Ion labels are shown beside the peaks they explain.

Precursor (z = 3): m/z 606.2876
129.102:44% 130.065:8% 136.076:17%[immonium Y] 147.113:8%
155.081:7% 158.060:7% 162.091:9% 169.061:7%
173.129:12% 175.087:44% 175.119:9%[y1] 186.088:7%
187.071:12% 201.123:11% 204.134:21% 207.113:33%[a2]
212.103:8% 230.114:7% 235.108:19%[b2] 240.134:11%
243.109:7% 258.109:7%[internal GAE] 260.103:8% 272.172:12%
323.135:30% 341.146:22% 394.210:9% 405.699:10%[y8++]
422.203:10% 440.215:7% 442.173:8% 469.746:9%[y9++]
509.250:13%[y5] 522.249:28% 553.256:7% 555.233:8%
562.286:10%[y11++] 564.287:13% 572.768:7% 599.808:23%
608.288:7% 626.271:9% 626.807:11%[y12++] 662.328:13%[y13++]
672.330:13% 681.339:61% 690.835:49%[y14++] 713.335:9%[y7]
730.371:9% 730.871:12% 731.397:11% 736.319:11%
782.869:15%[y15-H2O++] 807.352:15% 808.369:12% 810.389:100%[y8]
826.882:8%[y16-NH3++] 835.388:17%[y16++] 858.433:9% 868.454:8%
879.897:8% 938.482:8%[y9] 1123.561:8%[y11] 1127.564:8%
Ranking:
  FSW(+15.99)GAEGQKPGFGYGGR [fairly confident, 90%]
Chemical formula: C83H113N23O24
Monoisotopic mass: 1815.8329 Da
Error: +4.4 ppm
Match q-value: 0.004
Observed mass: 1815.841 Da

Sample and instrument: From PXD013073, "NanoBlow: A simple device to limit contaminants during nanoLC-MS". The origin of the sample is Mus musculus. Sample conditions: material: brain tryptic digest; dose: 100 ng peptide injected. Digestion was done with trypsin. Fragmentation was carried out by HCD, with Q Exactive as the instrument.